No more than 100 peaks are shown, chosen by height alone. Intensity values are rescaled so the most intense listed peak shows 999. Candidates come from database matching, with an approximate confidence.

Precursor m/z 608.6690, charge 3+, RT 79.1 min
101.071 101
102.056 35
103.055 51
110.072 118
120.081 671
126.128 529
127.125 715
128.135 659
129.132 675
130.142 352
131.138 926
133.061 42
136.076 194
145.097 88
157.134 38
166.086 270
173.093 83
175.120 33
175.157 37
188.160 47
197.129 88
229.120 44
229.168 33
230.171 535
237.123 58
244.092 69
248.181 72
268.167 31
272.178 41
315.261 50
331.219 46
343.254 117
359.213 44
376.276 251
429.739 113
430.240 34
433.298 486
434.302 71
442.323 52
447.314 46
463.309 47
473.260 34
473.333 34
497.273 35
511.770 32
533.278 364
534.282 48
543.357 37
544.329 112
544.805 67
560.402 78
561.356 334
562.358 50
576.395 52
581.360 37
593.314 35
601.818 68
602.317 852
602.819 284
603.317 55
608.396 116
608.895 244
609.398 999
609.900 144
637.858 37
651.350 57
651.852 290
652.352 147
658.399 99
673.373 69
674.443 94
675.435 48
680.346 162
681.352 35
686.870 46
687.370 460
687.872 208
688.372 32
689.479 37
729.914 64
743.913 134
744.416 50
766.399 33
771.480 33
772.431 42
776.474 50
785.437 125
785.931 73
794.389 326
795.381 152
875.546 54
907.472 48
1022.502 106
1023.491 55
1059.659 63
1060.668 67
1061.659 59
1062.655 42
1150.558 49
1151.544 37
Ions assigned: reporter (131.138), reporter (127.125), reporter (129.132), immonium F (120.081), reporter (128.135), intact tag (230.171), reporter (126.128), y2 (433.298), b3 (533.278), reporter (130.142), y3 (561.356), b5 (794.389), y1 (376.276), b4 (680.346), a4 (652.352), y3-NH3 (544.329), b7 (1022.502), immonium Q (101.071), y4 (674.443), y2 M+1 (434.302), y3 M+1 (562.358), b8 (1150.558), b6 (907.472), b3 M+1 (534.282), b1 (331.219), b4 M+1 (681.352), a5 (766.399)
ID: (tmt)-TSDFNLDQLQGK(tmt) - 99%
Formula: C74[13C]8H132N18[15N]2O26 | Mass error: +1.1 ppm | Bonds covered: 10 of 11 | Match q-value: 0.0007 | Source protein: Serotransferrin (TF, A0ABI7XZV6) | Residues: 123-134 | Neutral mass: 1822.985 Da

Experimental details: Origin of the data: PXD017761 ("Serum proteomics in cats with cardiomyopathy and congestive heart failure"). The sample derives from Felis catus. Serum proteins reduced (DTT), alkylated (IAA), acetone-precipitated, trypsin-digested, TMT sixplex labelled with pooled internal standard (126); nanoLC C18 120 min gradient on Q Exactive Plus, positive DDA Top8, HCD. The protease here was trypsin.